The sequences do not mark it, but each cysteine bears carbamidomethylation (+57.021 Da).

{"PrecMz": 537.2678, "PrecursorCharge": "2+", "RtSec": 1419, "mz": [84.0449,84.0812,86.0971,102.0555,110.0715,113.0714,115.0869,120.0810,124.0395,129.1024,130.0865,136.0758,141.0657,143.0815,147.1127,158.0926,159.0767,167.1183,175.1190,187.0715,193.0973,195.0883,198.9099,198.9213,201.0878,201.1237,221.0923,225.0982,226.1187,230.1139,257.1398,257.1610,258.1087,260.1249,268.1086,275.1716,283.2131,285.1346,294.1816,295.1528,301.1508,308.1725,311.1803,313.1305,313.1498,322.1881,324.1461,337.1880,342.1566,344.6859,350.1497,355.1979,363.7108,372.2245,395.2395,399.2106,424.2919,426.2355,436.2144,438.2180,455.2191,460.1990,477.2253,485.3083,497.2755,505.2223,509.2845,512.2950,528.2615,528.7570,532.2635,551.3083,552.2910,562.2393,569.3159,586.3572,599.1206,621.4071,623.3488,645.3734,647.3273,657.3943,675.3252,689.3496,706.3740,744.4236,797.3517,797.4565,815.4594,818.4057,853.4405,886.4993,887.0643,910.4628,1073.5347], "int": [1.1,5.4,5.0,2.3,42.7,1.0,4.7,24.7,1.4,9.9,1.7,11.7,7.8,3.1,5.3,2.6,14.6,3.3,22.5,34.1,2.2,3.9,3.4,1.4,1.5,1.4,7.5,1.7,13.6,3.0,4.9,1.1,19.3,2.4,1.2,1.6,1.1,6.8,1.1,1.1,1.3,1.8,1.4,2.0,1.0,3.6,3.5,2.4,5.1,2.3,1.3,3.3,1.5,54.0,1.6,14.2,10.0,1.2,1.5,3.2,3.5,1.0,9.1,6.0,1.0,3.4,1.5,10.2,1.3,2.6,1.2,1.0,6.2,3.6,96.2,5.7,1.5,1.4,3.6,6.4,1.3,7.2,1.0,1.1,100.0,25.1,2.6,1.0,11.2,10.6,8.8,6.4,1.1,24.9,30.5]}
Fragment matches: 175.1190 (y1), 399.2106 (y3), 512.2950 (y4), 569.3159 (y5), 706.3740 (y6), 853.4405 (y7), 910.4628 (y8), 221.0923 (b2), 505.2223 (b4), 562.2393 (b5), 675.3252 (b6), 158.0926 (y1-17), 295.1528 (y2-17), 551.3083 (y5-18), 552.2910 (y5-17), 689.3496 (y6-17), 344.6859 (y6-18(2+)), 350.1497 (b3-18), 193.0973 (a2), 477.2253 (a4), 647.3273 (a6), 528.2615 (parent-18(2+)), 528.7570 (parent-17(2+)), 1073.5347 (parent), 195.0883 (internal HG), 201.1237 (internal IS), 225.0982 (internal SH), 257.1398 (internal FH-28), 285.1346 (internal FH), 308.1725 (internal HGI), 342.1566 (internal GFH), 86.0971 (immonium L/I), 110.0715 (immonium H), 120.0810 (immonium F), 136.0758 (immonium Y)
Proposed sequence: YGFHGISHR (confidence 99%)
Calculated mass: 1072.5203 Da
Explained intensity: 58%
Cleavages seen: 7 of 8
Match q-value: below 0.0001
From protein: Acetate kinase (ackA, A0A0B7H073)
Observed mass: 1072.521 Da
Order not shown by the fragments: S7-H8
Another precursor seems to contribute: GEAASATLPQK, 2+, precursor 536.79. Ions: 147.1127 (y1), 187.0715 (b2), 258.1087 (b3), 275.1716 (y2), 372.2245 (y3), 485.3083 (y4), 586.3572 (y5), 657.3943 (y6), 744.4236 (y7), 815.4594 (y8), 886.4993 (y9)

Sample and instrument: Sample conditions: organism: Treponema phagedenis; material: cell pellet. The proteins underwent trypsin digestion. Run on Q Exactive.